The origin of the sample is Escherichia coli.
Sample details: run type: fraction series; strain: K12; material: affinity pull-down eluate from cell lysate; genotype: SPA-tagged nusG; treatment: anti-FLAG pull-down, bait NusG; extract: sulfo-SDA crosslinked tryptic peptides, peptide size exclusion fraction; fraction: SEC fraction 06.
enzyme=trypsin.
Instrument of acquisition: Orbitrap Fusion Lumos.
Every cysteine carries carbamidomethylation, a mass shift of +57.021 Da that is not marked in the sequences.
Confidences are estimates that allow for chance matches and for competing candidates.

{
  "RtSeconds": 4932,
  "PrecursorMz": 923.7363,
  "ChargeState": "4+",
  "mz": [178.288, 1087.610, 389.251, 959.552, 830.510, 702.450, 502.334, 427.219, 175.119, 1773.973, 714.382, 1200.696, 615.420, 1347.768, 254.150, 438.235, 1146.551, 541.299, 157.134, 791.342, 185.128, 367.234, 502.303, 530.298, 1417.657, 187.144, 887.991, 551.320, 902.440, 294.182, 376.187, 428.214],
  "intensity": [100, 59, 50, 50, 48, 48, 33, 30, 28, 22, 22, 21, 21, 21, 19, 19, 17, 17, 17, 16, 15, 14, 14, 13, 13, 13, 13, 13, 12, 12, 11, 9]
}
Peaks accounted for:
y1 +R	175.119
y3 +TI	389.251
y4 +I	502.334
y5 +L	615.420
y6 +S	702.450
y7 +Q	830.510
y8 +E	959.552
y9 +Q	1087.610
y10 +L	1200.696
y11 +F	1347.768
y15	1773.973
b2 +AI	185.128
b4 +EN	428.214
b5 +L	541.299
a2	157.134
PGV internal	254.150
PGVI internal	367.234
LDF internal	376.187
PTLD internal	427.219
PSPGV internal	438.235
PGVIY internal	530.298
PSPGVI internal	551.320
Candidate: AIENLTQGNYTPSPGVIYPTLDFLQEQSLITIR
Reliability: 90%
Chemical formula: C167H263N41O53
Monoisotopic mass: 3690.9145 Da
Precursor mass error: +0.4 ppm
Backbone bonds with an ion: 14 of 32
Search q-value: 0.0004
Protein match: Transcriptional regulator YqjI (yqjI, P64588)
Protein positions: 84-116
Observed mass: 3690.916 Da
Order not shown by the fragments: A1-I2, E3-N4, T6-Y18, P19-D22, T31-I32